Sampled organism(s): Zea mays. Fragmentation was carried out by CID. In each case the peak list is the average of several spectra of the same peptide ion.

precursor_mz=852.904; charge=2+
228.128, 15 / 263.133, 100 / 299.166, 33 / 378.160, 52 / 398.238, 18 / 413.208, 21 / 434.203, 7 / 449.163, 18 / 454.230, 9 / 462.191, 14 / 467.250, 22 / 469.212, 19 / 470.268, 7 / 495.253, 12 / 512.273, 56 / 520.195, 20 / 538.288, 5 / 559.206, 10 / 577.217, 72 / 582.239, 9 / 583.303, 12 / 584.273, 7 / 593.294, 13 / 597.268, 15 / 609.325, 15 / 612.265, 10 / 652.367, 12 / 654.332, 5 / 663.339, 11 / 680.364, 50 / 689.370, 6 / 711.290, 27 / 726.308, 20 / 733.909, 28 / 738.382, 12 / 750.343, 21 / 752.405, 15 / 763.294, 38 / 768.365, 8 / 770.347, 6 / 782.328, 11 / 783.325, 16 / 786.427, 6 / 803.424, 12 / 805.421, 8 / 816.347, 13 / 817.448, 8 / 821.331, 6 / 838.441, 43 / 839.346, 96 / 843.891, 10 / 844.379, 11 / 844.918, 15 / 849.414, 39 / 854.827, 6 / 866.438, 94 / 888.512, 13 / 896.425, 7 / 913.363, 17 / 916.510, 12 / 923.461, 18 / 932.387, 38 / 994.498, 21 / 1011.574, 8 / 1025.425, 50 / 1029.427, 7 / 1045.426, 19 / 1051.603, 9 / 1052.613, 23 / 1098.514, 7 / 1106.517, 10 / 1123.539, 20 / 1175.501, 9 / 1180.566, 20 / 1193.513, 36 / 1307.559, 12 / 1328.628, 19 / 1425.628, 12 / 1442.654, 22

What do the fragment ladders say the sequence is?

The precursor ion (m/z 852.904, charge 2+) has a neutral mass of 1703.793 Da.

y series, C-terminal end first, starting from the mass of water plus a proton (19.018):
y2 263.133: +244.115 = a gap consistent with F + P, or L/I + M
y3 378.160: +115.027 = D
y5 582.239: +204.079 = a gap consistent with F + G
y6 711.290: +129.051 = E
y7 782.328: +71.038 = A
y8 839.346: +57.018 = G
y9 1025.425: +186.079 = W
y11 1193.513: +168.088 = a gap consistent with A + P
y12 1307.559: +114.046 = N
How far from the last y ion to MH+? 397.24 = unidentified residues

b-ion ladder, read starting at the N-terminus, from a single proton (1.007):
b2 228.128: +227.121 = a gap consistent with A + R, or L/I + N, or Q + V
b3 299.166: +71.038 = A
b4 398.238: +99.072 = V
b5 512.273: +114.035 = N
b6 609.325: +97.052 = P
b7 680.364: +71.039 = A
b8 866.438: +186.074 = W
b9 923.461: +57.023 = G
b10 994.498: +71.037 = A
b11 1123.539: +129.041 = E
b12 1180.566: +57.027 = G
b14 1442.654: +262.088 = a gap consistent with D + F, or M + M
Whole peptide (MH+, less water) minus the last b ion: 244.14 = a gap consistent with F + P, or L/I + M

Given the precursor mass, the b ion at 1180.566 and the y ion at 378.160 break bonds that are 147.08 apart: F

These steps get as far as [227.121]AVNPAWGAEGFD[244.115], leaving the gaps open.

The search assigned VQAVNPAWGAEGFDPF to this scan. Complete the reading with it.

VQ accounts for the 227.121 gap (calc. 227.127).
PF accounts for the 244.115 gap (calc. 244.121).
Peptide mass: 1703.794 Da (calculated).

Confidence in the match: high
Fragment ions:
ion	m/z
y2	263.133
y3	378.160
y5	582.239
y6	711.290
y7	782.328
y8	839.346
y9	1025.425
y11	1193.513
y12	1307.559
b2	228.128
b3	299.166
b4	398.238
b5	512.273
b6	609.325
b7	680.364
b8	866.438
b9	923.461
b10	994.498
b11	1123.539
b12	1180.566
b14	1442.654
y8-18	821.331
y11-18	1175.501
b5-17	495.253
b7-17	663.339
b8-17	849.414
b11-17	1106.517
b14-17	1425.628
a7	652.367
a8	838.441
parent-18^2+	843.891
parent-17^2+	844.379
QAVN internal	413.208
EGFD internal	449.163
NPAW internal	469.212
PAWGAE internal	612.265